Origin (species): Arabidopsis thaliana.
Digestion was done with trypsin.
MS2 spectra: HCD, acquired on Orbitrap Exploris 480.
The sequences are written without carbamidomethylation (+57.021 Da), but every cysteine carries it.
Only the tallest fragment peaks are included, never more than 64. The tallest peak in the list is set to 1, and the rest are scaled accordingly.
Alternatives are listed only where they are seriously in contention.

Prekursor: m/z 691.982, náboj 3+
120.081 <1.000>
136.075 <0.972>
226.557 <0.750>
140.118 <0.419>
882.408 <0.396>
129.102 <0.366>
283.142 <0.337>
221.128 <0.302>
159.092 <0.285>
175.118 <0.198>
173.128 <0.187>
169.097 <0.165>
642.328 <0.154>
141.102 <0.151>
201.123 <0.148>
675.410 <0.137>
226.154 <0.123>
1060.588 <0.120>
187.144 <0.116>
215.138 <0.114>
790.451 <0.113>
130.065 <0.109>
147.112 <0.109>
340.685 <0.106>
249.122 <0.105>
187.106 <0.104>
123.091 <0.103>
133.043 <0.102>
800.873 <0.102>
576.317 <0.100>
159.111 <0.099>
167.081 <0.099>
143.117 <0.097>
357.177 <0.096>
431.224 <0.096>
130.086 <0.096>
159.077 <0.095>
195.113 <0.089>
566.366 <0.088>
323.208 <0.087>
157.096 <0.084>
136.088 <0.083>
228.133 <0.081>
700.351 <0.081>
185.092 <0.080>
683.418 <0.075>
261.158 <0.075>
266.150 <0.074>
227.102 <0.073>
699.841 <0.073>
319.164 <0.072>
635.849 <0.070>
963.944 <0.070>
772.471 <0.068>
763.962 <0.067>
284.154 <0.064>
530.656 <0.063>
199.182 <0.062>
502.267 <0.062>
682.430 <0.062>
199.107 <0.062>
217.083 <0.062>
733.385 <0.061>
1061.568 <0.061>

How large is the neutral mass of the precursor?
The value is 2072.924 Da, the product of (m/z − 1.00728) and 3.

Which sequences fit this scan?
FYYSDDFLVEDRYWR, 99%

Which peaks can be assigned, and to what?
120.08 (imm(F)); 136.08 (imm(Y)); 882.41 (y13++); 283.14 (a2); 159.09 (imm(W)); 175.12 (y1); 642.33 (y9++); 340.69 (y4++); 800.87 (y12++); 699.84 (y10++); 963.94 (y14++)

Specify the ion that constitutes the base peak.
It is imm(F) at m/z 120.081: the immonium ion of phenylalanine.

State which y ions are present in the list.
y1, y4, y9, y10, y12, y13 and y14.

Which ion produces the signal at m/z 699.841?
The m/z 699.841 peak is y10++, meaning the last 10 residues (DFLVEDRYWR), charge 2+.